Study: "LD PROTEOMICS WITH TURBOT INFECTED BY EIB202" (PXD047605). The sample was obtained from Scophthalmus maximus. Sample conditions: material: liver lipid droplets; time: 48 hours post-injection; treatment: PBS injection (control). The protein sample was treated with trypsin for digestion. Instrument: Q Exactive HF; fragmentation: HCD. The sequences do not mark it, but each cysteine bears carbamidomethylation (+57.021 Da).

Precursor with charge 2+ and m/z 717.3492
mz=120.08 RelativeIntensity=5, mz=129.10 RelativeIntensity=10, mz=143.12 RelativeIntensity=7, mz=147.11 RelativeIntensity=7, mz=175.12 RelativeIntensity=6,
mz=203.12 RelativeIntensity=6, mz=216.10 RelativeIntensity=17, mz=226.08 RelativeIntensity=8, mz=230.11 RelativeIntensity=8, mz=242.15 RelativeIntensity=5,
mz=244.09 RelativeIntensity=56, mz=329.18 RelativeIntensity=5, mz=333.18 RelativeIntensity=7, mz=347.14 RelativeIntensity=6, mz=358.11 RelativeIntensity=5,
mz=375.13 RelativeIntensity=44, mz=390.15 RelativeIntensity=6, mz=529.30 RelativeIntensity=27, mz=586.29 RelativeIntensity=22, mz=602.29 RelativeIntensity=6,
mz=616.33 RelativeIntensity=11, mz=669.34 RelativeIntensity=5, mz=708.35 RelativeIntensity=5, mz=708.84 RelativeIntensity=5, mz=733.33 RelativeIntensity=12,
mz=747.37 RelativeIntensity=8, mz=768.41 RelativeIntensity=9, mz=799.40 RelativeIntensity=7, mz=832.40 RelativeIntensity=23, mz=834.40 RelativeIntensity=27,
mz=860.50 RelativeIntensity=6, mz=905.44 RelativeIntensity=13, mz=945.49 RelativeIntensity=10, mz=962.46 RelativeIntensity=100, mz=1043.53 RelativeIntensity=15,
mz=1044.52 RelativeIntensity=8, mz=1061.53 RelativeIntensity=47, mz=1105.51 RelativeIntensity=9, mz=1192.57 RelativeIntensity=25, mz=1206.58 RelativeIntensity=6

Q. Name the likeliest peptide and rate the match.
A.
1. AGVTCIVM[Oxidation]PAENR (very high)

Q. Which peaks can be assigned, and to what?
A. 175.12: y1, 329.18: b4, 586.29: y5, 602.29: b6, 669.34: y6-CH4SO, 708.35: p-H2O^2, 708.84: p-NH3^2, 733.33: y6, 768.41: y7-CH4SO, 832.40: y7, 945.49: y8, 1105.51: y9, 1206.58: y10
Looks chimeric with: NEMVGASMSPVGEK/2 at m/z 718.33, with 147.11: y1, 244.09: b2, 333.18: y3, 375.13: b3, 529.30: y5, 616.33: y6, 747.37: y7, 834.40: y8, 905.44: y9, 962.46: y10, 1061.53: y11, 1192.57: y12